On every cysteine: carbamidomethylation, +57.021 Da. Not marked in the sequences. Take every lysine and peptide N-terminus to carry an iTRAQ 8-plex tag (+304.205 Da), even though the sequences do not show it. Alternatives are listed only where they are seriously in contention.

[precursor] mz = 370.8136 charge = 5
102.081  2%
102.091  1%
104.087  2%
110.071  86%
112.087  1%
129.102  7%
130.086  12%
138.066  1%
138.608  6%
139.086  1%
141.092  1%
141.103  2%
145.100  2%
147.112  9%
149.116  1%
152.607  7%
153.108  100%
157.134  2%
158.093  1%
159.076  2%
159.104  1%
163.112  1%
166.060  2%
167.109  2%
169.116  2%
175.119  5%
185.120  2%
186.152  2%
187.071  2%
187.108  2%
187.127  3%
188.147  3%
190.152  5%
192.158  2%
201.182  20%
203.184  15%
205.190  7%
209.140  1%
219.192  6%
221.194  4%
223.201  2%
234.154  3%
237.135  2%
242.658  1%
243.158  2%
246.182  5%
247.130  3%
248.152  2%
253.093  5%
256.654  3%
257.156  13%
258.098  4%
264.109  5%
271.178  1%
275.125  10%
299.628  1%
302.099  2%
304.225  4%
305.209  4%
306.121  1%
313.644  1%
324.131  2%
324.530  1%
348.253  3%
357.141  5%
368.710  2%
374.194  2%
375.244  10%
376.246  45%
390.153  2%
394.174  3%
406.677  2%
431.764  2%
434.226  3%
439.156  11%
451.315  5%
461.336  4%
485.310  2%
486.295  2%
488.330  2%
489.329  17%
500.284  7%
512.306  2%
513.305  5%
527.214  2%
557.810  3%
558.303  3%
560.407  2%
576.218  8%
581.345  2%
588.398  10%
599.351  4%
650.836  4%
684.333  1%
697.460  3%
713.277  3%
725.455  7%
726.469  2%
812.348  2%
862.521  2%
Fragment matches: y1+ +K (451.315) | b1+ +A (376.246) | b2+ +L (489.329) | b3+ +V (588.398) | b4+ +H (725.455) | b5+ +H (862.521) | b5++ (431.764) | b6++ +H (500.284) | b7++ +D (557.810) | b9++ +AD (650.836) | b9+++ (434.226) | a1+ (348.253) | a2+ (461.336) | a3+ (560.407) | a4+ (697.460) | internal-DAD (302.099) | internal-VHH (374.194) | internal-HDAD (439.156) | imm(H) (110.071) | whole tag (305.209)
Peptide: ALVHHHDADVK (prob. 99%)
Theoretical neutral mass: 1849.0420 Da; Mass error: -5.6 ppm; Intensity explained: 36%; Bonds covered: 9 of 10; Precursor neutral mass: 1849.032 Da; Residues whose order the peaks leave open: A8-D9

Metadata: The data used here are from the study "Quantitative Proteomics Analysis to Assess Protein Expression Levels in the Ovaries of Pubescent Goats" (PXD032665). The sample was obtained from Capra hircus. Experimental condition: strain: Anhui white goat; material: ovary; itraq mix: prepubertal and pubertal ovaries. Digestion was done with trypsin. The peptides were measured on Q Exactive HF.